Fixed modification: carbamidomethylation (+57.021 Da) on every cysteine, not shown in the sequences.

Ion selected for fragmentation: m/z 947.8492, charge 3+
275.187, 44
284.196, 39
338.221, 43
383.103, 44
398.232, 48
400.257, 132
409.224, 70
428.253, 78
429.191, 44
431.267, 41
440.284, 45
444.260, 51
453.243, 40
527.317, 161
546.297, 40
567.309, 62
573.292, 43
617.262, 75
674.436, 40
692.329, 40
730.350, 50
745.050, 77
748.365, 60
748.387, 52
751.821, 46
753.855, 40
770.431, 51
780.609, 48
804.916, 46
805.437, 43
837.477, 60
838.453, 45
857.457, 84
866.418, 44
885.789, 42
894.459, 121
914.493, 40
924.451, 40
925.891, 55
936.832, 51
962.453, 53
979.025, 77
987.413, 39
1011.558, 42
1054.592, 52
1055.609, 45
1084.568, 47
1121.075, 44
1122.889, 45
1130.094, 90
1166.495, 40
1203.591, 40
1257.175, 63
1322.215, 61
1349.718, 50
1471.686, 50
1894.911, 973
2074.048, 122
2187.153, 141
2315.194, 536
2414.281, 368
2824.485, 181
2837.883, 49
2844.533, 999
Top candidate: LSAGVVGALETVHITSHDPAPPPVSYVK (confidence 0.60)
Matched peaks: 2315.194 y22, 2414.281 y23, 527.317 b6, 2187.153 y20, 400.257 a5, 2074.048 y19, 894.459 b18²⁺, 857.457 y25³⁺, 428.253 b5, 1257.175 y24²⁺, 1054.592 y10, 1121.075 y21-NH3²⁺

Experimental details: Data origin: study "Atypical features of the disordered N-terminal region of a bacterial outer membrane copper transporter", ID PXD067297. Organism of origin: Caulobacter vibrioides NA1000. Conditions of this sample: strain: NA1000; medium: PYE. The peptides result from digestion with trypsin. Instrument | timsTOF Pro.